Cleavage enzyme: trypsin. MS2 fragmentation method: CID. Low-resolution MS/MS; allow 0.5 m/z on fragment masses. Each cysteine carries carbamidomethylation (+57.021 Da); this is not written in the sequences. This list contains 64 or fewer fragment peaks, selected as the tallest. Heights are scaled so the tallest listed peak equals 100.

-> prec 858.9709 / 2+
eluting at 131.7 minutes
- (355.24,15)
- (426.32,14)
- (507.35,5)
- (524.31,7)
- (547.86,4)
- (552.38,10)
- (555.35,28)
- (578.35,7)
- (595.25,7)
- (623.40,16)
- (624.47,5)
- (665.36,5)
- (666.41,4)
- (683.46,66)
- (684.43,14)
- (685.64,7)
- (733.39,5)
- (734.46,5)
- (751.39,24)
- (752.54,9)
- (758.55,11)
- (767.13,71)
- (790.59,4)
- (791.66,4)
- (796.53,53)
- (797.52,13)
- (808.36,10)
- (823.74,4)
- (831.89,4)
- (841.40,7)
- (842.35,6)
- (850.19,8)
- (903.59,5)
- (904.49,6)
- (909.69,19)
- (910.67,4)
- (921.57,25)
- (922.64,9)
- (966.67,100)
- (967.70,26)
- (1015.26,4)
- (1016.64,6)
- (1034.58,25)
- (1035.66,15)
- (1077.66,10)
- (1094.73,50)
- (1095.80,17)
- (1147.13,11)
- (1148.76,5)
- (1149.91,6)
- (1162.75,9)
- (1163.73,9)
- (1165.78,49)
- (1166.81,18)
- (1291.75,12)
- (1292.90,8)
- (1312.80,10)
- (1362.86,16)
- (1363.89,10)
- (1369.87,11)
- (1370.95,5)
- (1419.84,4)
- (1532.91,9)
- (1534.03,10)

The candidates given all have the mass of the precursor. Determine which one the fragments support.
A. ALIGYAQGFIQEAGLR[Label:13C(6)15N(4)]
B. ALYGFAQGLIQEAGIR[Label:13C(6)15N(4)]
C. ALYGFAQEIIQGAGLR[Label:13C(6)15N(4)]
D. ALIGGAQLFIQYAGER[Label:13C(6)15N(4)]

Candidate B: ALYGFAQGLIQEAGIR[Label:13C(6)15N(4)].

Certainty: 0.99
Matched peaks:
355.24: y3
426.32: y4
555.35: y5
683.46: y6
796.53: y7
909.69: y8
966.67: y9
1094.73: y10
547.86: y10(2+)
1165.78: y11
1312.80: y12
1369.87: y13
767.13: y14(2+)
823.74: y15(2+)
552.38: b5
623.40: b6
751.39: b7
808.36: b8
921.57: b9
1034.58: b10
1162.75: b11
1291.75: b12
1362.86: b13
1419.84: b14
665.36: y6-H2O
1077.66: y10-NH3
1148.76: y11-NH3
733.39: b7-H2O
734.46: b7-NH3
790.59: b8-H2O
903.59: b9-H2O
904.49: b9-NH3
1016.64: b10-H2O
524.31: a5
1532.91: y14 or b15
850.19: p-H2O(2+)
624.47: b6 iso1
684.43: y6 iso1
752.54: b7 iso1
797.52: y7 iso1
910.67: y8 iso1
922.64: b9 iso1
967.70: y9 iso1
1035.66: b10 iso1
1095.80: y10 iso1
1166.81: y11 iso1
1292.90: b12 iso1
1363.89: b13 iso1
1370.95: y13 iso1